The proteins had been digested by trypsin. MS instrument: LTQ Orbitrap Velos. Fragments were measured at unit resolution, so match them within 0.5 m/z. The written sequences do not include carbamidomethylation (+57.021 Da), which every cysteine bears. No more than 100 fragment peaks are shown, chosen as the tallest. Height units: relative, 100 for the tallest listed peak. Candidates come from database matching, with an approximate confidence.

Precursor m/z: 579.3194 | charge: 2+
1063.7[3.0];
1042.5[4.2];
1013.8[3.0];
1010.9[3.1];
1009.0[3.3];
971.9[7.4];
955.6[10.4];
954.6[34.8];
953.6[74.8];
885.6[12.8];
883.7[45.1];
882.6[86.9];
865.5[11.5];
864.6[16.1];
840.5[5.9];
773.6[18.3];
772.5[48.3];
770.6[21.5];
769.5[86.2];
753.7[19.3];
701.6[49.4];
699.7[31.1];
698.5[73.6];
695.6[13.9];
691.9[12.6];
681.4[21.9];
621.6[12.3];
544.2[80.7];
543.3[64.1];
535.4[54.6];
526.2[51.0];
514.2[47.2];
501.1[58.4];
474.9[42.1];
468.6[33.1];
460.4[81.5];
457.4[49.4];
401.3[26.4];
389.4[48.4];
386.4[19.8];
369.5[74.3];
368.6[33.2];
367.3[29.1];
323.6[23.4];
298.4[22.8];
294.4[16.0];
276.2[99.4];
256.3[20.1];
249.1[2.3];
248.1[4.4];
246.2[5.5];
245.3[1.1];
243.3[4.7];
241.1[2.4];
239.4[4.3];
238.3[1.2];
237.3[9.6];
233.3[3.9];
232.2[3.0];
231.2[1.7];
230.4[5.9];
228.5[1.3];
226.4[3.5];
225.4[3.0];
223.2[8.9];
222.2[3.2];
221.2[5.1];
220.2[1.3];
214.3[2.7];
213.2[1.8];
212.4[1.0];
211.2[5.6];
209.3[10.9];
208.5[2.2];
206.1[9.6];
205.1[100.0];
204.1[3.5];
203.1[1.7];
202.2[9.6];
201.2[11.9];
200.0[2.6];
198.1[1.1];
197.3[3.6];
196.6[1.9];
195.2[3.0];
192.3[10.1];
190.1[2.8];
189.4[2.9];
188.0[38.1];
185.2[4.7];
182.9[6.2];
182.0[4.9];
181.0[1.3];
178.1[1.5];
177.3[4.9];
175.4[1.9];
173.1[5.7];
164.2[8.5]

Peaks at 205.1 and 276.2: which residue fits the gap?
The peaks are 71.1 apart, matching alanine (A) with residue mass 71.0.

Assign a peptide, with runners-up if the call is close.
GQSLAQLALAW
Probability: 0.99

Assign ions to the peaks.
205.1 = y1 | 256.3 = b3-NH3 | 276.2 = y2 | 386.4 = b4 | 389.4 = y3 | 457.4 = b5 | 460.4 = y4 | 681.4 = b7-NH3 | 698.5 = b7 | 699.7 = b7 iso1 | 701.6 = y6 | 769.5 = b8 | 770.6 = b8 iso1 | 772.5 = y7 | 773.6 = y7 iso1 | 864.6 = b9-H2O | 865.5 = b9-H2O iso1 | 882.6 = b9 | 883.7 = b9 iso1 | 885.6 = y8 | 953.6 = b10 | 954.6 = b10 iso1

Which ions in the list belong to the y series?
y1, y2, y3, y4, y6, y7 and y8.

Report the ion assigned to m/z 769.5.
At m/z 769.5 the ion is b8, which denotes the first 8 residues (GQSLAQLA), charge 1+.

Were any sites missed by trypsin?
None present.